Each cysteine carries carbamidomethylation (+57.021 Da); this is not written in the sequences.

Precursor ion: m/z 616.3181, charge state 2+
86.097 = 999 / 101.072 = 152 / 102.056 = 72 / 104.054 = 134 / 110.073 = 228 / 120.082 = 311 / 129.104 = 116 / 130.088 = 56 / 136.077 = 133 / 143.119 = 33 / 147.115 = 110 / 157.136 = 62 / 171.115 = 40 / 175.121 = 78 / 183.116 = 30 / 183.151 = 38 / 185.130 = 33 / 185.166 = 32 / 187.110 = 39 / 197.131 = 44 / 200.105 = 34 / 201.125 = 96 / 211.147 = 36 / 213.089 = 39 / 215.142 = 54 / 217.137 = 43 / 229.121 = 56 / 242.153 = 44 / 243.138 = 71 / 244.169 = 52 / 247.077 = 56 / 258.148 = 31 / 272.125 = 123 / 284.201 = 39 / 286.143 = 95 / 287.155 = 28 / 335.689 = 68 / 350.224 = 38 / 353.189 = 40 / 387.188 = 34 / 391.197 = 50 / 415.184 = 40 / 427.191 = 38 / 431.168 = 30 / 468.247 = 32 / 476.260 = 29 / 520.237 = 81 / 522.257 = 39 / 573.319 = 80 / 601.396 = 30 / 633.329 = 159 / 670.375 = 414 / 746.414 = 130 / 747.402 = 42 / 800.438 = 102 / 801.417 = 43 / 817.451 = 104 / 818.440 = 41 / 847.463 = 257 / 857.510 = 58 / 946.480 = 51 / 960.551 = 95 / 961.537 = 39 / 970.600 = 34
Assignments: imm L/I at 86.097, imm E at 102.056, imm F at 120.082, y1 at 175.121, a3 at 258.148, b3 at 286.143, y5^2 at 287.155, y6^2 at 335.689, a4 at 387.188, b4 at 415.184, y4 at 476.260, y5 at 573.319, y6 at 670.375, y7 at 817.451, y8 at 946.480
Candidates: {"GDIEFPPPFGR": "99%"}
PTMs: none
Chemical formula: C58H82N14O16
Calculated monoisotopic mass: 1230.6033 Da
Mass error: +14.9 ppm
Cleavages seen: 6 of 10
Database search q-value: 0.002
Source protein: ATP-citrate synthase (ACLY, P53396)
Protein positions: 234-244
Taxon: Homo sapiens
Neutral mass: 1230.622 Da
Termini: one end was not made by the enzyme
Order not fixed by the main ion series: G1-I3, P8-G10

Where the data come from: Source species: Homo sapiens. Digestion: trypsin. The mass spectrometer used was Q Exactive, with HCD as the fragmentation method.